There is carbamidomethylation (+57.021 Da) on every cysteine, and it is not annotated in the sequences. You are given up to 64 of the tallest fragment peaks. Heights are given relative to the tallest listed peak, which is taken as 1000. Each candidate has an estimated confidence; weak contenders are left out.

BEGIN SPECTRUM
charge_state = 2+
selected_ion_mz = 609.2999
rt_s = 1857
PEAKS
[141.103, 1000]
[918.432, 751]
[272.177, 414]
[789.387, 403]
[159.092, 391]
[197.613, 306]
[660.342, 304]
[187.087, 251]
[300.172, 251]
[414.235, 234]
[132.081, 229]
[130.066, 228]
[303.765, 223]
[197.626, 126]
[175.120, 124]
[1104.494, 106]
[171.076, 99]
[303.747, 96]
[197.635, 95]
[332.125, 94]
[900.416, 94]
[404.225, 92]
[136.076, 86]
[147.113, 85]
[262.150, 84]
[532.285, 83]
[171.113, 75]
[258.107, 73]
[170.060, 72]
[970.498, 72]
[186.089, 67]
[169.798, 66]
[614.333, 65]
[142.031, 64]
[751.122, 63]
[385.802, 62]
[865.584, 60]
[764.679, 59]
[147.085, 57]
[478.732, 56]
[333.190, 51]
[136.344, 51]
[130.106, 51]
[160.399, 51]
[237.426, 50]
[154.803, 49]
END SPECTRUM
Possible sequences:
1. LWEEQQAASR (very high)
Theoretical neutral mass: 1216.5836 Da | Bond coverage: 9 of 9 | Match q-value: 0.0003 | Source protein: Glucosidase 2 subunit beta (PRKCSH, F6WTL6) | Precursor neutral mass: 1216.585 Da | Residues the ladder does not order: none
Peaks accounted for: 175.120 y1, 262.150 y2, 333.190 y3, 404.225 y4, 532.285 y5, 660.342 y6, 789.387 y7, 918.432 y8, 1104.494 y9, 300.172 b2, 900.416 y8-H2O, 272.177 a2, 258.107 int(EQ), 159.092 imm(W)

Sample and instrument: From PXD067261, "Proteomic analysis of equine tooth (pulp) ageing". The sample material stems from Equus caballus. Experimental condition: material: dental pulp of cheek tooth; extract: guanidine hydrochloride extract. Digested with trypsin. The measurements were made on Q Exactive HF.